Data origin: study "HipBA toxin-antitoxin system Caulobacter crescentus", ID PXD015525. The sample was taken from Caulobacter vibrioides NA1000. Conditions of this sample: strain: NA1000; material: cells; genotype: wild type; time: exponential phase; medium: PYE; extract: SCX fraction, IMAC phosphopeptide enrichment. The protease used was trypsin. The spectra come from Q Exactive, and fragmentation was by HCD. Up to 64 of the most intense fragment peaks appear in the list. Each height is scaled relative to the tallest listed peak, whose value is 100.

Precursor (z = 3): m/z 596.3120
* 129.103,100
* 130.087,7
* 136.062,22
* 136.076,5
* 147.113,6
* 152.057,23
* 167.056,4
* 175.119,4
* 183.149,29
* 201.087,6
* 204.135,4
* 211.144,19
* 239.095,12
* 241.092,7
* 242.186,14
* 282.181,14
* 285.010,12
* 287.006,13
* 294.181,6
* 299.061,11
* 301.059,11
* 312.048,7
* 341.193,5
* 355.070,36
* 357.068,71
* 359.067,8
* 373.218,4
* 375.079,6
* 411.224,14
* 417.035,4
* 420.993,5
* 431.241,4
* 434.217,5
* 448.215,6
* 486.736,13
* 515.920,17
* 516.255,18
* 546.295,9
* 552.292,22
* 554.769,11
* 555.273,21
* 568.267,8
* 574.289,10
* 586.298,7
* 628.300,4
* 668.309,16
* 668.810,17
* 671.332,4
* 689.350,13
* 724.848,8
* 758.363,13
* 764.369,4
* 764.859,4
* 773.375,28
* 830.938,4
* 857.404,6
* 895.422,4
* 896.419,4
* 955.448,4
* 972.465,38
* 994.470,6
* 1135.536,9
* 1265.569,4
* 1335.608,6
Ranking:
1. LKPLAEYPADHPNHGK	almost certain
PTMs: none
Molecular formula: C81H123N23O23
Theoretical neutral mass: 1785.9162 Da
Precursor error: -1.1 ppm
Intensity explained: 49%
Cleavages seen: 10 of 15
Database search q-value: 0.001
Measured neutral mass: 1785.914 Da
Residues whose order the peaks leave open: L1-K2, A5-E6, P8-D10, P12-N13
Fragment matches:
129.103 y1-H2O+
130.087 y1-NH3+
136.076 Imm-Y
147.113 y1+
204.135 y2+
242.186 b2+
282.181 int. PLA
341.193 y3+
411.224 int. PLAE
486.736 y9++
515.920 y14+++
516.255 y14+++ isotope
552.292 y5+
568.267 y10++
574.289 int. PLAEY
668.309 y12++
668.810 y12++ isotope
689.350 y6+
724.848 y13++
764.369 y14-H2O++
764.859 y14-NH3++
773.375 y14++
857.404 y8-H2O+
955.448 y9-NH3+
972.465 y9+
1135.536 y10+
1335.608 y12+